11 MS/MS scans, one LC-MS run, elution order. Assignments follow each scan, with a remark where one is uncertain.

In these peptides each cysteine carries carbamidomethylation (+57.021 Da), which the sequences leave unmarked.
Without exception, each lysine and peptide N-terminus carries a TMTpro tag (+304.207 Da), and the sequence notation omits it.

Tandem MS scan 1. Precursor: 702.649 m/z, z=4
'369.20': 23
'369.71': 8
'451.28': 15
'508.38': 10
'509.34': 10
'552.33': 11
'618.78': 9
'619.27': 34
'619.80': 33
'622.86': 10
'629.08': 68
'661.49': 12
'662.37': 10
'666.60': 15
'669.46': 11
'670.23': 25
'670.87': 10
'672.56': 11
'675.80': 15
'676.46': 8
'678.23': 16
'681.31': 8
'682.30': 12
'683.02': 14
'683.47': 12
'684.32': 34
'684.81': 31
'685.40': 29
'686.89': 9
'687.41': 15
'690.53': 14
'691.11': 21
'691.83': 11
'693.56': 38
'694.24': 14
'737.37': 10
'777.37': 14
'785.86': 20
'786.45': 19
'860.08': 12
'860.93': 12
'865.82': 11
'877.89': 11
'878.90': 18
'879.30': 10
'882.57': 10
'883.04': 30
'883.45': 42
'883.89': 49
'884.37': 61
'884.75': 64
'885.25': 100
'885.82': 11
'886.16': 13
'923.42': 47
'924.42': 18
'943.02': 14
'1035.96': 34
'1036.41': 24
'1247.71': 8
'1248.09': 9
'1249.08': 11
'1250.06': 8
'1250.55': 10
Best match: KPSGSGDQSKPNCTK (prob. 0.99)
Peak assignments: 451.28 y1, 552.33 y2, 923.42 y5, 785.86 y8^2, 1035.96 y14^2, 737.37 b1, 619.27 b7^2, 683.47 b8^2, 943.02 b10^2, 629.08 b10^3, 924.42 y5 13C

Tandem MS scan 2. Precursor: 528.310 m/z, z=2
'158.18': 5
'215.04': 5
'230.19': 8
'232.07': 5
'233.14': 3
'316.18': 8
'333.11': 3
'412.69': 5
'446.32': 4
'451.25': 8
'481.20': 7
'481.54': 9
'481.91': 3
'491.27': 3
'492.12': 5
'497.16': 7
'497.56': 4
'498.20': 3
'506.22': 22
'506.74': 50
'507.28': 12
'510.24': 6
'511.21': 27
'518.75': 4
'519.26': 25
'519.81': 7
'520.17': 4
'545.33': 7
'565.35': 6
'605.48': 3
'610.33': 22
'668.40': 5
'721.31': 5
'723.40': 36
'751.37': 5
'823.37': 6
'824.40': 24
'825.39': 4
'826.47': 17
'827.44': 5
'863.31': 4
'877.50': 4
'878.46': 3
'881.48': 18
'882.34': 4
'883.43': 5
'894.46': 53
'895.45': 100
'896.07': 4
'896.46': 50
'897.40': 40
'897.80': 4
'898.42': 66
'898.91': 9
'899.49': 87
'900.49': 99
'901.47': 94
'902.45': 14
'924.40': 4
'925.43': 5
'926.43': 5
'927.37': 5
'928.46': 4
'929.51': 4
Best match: SAFLTGR (prob. 0.90)
Peak assignments: 232.07 y2, 333.11 y3, 446.32 y4, 610.33 b3, 723.40 b4, 824.40 b5, 881.48 b6, 316.18 y3-NH3, 519.26 precursor-H2O^2, 825.39 b5 13C, 882.34 b6 13C

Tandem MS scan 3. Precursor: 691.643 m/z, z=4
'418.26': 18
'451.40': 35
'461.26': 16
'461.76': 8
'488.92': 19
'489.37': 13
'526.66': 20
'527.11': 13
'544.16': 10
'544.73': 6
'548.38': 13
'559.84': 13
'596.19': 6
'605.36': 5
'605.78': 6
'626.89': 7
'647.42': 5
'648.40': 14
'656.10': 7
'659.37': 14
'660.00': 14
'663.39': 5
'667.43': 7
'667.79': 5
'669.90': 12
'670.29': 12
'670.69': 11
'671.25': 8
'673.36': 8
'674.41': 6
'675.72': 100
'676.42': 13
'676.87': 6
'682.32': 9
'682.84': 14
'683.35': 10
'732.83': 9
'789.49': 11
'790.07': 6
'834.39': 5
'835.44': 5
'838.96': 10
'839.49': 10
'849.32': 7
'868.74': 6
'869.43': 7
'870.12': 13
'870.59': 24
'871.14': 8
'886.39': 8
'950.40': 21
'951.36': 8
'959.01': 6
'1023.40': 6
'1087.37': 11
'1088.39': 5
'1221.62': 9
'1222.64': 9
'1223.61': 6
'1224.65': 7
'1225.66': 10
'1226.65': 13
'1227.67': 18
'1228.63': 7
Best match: ALKPPHVILVHGEQNEM[+15.9949]AR (prob. 0.99)
Peak assignments: 950.40 y8, 1087.37 y9, 544.16 y9^2, 489.37 b2, 626.89 b6^2, 676.42 b7^2, 451.40 b7^3, 789.49 b9^2, 838.96 b10^2, 559.84 b10^3, 461.26 a2 or b3^2, 951.36 y8 13C, 1088.39 y9 13C

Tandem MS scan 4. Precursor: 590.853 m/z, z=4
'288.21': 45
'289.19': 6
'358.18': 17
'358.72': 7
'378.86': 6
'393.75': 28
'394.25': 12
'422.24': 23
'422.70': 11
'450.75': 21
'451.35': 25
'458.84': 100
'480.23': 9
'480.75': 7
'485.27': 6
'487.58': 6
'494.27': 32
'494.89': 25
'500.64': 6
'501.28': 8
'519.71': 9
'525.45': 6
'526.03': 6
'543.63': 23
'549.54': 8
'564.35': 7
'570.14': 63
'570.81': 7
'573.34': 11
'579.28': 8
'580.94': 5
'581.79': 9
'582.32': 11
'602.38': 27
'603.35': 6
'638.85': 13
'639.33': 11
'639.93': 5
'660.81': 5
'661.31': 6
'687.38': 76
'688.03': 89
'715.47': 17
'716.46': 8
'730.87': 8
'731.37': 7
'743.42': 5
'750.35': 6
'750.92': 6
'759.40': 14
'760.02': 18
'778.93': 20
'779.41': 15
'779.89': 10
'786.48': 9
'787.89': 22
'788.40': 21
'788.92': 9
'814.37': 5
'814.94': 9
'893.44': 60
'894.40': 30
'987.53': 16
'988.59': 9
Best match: SPLLAGGSPPQPVVPAHK (prob. 0.99)
Peak assignments: 451.35 y1, 378.86 y4^2, 638.85 y9^2, 687.38 y10^2, 458.84 y10^3, 730.87 y11^2, 759.40 y12^2, 787.89 y13^2, 549.54 y14^3, 602.38 b3, 715.47 b4, 786.48 b5, 987.53 b8, 494.27 b8^2, 582.32 b10-H2O^2, 603.35 b3 13C, 716.46 b4 13C, 988.59 b8 13C

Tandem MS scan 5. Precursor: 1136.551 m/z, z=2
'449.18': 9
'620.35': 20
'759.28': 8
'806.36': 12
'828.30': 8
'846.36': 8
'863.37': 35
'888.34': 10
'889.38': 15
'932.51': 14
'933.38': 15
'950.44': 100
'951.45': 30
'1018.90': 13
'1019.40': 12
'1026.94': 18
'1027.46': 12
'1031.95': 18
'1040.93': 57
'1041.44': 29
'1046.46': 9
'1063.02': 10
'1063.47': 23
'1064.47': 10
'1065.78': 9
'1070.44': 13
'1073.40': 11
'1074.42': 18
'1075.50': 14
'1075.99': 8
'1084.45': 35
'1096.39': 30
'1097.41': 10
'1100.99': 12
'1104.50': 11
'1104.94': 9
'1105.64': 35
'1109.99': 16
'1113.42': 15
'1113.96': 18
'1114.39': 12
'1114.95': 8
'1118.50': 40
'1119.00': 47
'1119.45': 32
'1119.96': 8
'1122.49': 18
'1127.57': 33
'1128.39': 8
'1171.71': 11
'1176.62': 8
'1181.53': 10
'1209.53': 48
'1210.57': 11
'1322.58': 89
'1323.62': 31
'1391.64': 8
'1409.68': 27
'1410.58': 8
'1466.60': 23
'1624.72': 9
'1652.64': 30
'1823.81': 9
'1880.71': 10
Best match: none found

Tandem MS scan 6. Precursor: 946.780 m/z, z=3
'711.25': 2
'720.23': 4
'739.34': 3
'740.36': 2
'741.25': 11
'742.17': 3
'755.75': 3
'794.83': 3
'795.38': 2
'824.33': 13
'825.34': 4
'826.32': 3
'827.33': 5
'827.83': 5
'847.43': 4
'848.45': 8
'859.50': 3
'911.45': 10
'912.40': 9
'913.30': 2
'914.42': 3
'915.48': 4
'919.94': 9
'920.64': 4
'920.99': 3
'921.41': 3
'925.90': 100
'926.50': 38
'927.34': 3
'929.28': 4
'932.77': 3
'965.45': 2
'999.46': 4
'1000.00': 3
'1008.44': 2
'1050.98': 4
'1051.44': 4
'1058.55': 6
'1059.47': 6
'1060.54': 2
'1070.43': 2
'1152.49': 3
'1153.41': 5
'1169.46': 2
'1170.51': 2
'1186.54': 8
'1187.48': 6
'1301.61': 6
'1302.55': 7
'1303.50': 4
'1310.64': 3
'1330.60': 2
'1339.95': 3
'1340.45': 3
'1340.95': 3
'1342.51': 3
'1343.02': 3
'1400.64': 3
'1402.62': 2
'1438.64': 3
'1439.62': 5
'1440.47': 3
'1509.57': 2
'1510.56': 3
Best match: AM[+15.9949]TDTFTLQAHDQFSPFSSSSGR (prob. 0.90)
Peak assignments: 824.33 y8, 911.45 y9, 1058.55 y10, 1186.54 y11, 1301.61 y12, 1438.64 y13, 926.50 y17^2, 739.34 b4, 1400.64 b10, 825.34 y8 13C, 1187.48 y11 13C

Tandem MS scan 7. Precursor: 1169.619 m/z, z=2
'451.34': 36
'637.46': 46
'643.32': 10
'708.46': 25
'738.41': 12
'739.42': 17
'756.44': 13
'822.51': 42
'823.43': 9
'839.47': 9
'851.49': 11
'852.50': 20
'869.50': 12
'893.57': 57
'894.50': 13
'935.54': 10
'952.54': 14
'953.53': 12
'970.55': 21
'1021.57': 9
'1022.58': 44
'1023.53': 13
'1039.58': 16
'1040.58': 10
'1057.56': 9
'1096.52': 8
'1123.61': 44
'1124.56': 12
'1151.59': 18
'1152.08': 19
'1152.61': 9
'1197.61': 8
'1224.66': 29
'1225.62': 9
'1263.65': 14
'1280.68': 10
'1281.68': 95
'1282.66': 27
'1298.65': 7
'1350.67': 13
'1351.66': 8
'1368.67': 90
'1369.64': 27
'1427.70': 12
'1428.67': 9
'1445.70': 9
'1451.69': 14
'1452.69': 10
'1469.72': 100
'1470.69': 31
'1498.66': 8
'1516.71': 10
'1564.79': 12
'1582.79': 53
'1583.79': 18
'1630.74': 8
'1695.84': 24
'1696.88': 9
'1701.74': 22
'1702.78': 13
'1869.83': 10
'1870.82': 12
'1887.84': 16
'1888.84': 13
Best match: no reliable match

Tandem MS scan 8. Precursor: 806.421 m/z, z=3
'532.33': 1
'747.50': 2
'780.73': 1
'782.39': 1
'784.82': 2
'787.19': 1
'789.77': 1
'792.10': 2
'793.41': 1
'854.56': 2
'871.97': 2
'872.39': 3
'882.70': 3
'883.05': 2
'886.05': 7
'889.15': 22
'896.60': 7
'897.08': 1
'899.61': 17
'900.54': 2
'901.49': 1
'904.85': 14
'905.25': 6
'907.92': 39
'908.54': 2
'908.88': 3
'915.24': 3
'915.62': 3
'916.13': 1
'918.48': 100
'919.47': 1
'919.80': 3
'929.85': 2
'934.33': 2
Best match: no confident match

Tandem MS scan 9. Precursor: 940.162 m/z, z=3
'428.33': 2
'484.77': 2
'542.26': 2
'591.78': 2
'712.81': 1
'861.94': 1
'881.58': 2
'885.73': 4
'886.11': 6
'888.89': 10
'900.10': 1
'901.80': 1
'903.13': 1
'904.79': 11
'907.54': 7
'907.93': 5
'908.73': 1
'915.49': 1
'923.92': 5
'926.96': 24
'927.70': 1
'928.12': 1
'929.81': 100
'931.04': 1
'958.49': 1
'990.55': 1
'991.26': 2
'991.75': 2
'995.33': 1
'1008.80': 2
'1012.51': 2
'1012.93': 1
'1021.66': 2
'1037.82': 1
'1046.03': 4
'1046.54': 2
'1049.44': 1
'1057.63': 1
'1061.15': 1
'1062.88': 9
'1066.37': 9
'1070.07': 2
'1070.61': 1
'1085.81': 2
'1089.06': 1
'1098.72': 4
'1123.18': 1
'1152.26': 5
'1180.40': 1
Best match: unidentified

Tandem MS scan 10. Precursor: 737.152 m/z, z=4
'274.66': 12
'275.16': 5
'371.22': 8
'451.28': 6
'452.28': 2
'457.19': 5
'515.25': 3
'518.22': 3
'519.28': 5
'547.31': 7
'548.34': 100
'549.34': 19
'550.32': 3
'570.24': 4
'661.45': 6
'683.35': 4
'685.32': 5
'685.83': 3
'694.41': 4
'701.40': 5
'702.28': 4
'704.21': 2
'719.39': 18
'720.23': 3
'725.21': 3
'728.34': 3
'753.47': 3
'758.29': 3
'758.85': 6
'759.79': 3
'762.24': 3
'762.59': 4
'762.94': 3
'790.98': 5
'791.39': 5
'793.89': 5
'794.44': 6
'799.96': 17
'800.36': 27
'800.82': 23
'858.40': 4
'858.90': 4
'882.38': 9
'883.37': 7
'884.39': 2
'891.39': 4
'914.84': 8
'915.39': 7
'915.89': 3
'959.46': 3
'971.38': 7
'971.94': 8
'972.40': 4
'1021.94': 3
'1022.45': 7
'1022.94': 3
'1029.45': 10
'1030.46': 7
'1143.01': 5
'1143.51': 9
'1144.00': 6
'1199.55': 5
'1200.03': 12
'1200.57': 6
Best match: TM[+15.9949]SIEFPEM[+15.9949]LAEIITNQIPK (prob. 0.90)
Peak assignments: 451.28 y1, 548.34 y2, 274.66 y2^2, 661.45 y3, 753.47 b4, 882.38 b5, 1029.45 b6, 914.84 b13^2, 1143.51 b17^2, 1200.03 b18^2, 549.34 y2 13C, 883.37 b5 13C, 1030.46 b6 13C

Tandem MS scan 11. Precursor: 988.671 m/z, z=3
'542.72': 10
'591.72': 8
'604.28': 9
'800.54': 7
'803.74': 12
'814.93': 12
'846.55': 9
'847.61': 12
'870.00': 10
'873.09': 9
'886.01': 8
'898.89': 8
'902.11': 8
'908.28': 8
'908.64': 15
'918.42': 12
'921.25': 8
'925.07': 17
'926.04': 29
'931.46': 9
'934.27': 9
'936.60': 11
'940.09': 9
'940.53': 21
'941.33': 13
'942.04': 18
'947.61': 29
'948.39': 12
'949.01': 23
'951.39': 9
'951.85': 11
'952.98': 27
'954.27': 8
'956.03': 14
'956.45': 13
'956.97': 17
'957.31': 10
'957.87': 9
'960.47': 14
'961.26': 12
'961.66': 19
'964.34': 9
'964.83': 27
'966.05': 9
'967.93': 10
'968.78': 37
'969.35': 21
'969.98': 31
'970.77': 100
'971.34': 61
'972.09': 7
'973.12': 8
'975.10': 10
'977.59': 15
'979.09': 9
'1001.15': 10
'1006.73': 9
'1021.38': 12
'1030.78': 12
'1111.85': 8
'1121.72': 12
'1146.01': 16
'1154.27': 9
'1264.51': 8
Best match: none found

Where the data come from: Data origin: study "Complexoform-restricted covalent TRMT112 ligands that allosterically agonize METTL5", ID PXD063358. Sample origin: Homo sapiens. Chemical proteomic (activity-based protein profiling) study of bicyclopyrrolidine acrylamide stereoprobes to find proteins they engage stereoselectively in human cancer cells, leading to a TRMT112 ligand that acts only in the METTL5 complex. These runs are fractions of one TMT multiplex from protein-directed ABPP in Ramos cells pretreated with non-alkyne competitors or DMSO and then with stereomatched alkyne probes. Peptides were generated by digestion with trypsin. The data were collected using CID fragmentation. The fragment scans are low resolution (about ±0.5 m/z).